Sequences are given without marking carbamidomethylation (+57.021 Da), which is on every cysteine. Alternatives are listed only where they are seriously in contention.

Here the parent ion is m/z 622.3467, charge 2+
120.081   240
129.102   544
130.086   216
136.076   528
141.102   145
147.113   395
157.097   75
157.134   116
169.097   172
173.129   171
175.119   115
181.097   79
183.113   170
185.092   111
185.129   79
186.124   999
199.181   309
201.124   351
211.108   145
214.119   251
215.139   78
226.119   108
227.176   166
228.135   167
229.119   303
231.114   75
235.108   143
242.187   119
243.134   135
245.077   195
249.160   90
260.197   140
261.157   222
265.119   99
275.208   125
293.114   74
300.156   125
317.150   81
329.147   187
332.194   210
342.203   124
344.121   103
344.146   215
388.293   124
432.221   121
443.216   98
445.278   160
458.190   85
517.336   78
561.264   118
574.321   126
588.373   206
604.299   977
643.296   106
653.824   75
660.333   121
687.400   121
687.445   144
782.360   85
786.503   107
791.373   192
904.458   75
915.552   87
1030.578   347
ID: NVDEVVAELKK - firm
Modifications: none
Molecular formula: C54H94N14O19
Calculated mass: 1242.6820 Da
Precursor mass error: -2.5 ppm
Backbone bonds with an ion: 9 of 10
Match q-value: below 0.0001
Order not shown by the fragments: N1-V2
Annotation: y(1)-H2O (129.102); y(1)-NH3 (130.086); y(1) (147.113); a(2) (186.124); b(2) (214.119); y(2) (275.208); int(VAE) (300.156); b(3) (329.147); int(VDE) (344.146); y(3) (388.293); int(VDEV) (443.216); b(4) (458.190); y(4) (517.336); y(5) (588.373); y(6) (687.445); y(7) (786.503); y(8) (915.552); y(9) (1030.578)
Probable second peptide in the scan: EVLIMVEGNNK/2 at m/z 623.33, with b(2) (229.119); y(2) (261.157); b(3) (342.203); y(4) (432.221); y(5) (561.264); y(6) (660.333); y(7) (791.373); y(8) (904.458)

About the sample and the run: Sample species: Fusobacterium nucleatum subsp. nucleatum ATCC 23726. Experimental condition: strain: ATCC 23726; material: cells; genome: NZ_CP028109.1. The proteins were cleaved with trypsin. Precursors were fragmented using HCD; instrument: Orbitrap Fusion.